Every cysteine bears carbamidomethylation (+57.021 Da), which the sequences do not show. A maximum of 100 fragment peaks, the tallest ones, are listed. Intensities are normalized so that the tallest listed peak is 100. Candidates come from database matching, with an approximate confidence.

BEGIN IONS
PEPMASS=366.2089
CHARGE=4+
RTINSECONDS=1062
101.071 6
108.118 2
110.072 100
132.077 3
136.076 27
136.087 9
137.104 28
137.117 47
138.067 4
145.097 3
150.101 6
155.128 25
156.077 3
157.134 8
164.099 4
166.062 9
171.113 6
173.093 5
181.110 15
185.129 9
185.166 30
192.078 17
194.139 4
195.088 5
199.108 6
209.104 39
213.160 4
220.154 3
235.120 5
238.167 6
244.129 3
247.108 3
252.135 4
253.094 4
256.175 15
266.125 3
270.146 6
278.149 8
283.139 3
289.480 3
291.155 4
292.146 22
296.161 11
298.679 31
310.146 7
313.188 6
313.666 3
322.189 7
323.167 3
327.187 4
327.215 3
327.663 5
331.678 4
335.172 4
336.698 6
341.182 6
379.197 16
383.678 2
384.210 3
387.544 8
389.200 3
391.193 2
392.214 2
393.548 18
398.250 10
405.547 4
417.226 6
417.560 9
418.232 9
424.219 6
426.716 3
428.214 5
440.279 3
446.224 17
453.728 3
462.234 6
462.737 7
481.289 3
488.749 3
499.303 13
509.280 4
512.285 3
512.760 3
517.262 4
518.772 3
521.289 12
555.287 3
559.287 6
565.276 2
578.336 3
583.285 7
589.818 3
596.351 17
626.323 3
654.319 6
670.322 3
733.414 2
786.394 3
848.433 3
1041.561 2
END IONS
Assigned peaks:
* 155.128 = y1 +K[Label:13C(6)15N(2)]
* 256.175 = y2 +T
* 327.215 = y3 +A
* 398.250 = y4 +A
* 499.303 = y5 +T
* 596.351 = y6 +P
* 298.679 = y6 2+
* 733.414 = y7 +H
* 848.433 = y8 +D
* 1041.561 = y10 +GK[Label:13C(6)15N(2)]
* 521.289 = y10 2+
* 589.818 = y11 2+ +H
* 393.548 = y11 3+
* 417.226 = y12 3+ +A
* 213.160 = b2 +VI
* 137.117 = y1-H2O
* 238.167 = y2-H2O
* 481.289 = y5-H2O
* 578.336 = y6-H2O
* 512.285 = y10-H2O 2+
* 185.166 = a2
* 244.129 = int TAA
* 252.135 = int PTA-H2O
* 266.125 = int AHG
* 270.146 = int PTA
* 322.189 = int IAH
* 341.182 = int PTAA
* 446.224 = int HGK[Label:13C(6)15N(2)]D
* 110.072 = Imm-H
Top candidate: VIAHGK[Label:13C(6)15N(2)]DHPTAATK[Label:13C(6)15N(2)] [0.99]
Elemental formula: C51[13C]12H104N16[15N]4O19 | Error: -0.4 ppm | Organism: Homo sapiens | Neutral mass: 1460.806 Da | Residues whose order the peaks leave open: V1-I2, G5-K6

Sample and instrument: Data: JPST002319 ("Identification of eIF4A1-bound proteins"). Taxonomy: Homo sapiens. SILAC labelling (light naive, heavy SBP-eIF4A1); streptavidin pulldown from lysates; pulldowns pooled; LC-MS/MS on Q Exactive. Experimental condition: strain: HEK293; material: cells; extract: streptavidin pulldown; silac mix: light naive cells vs heavy SBP-tagged eIF4A1-expressing cells. Proteins were digested with trypsin. The experiment used Q Exactive as its mass spectrometer.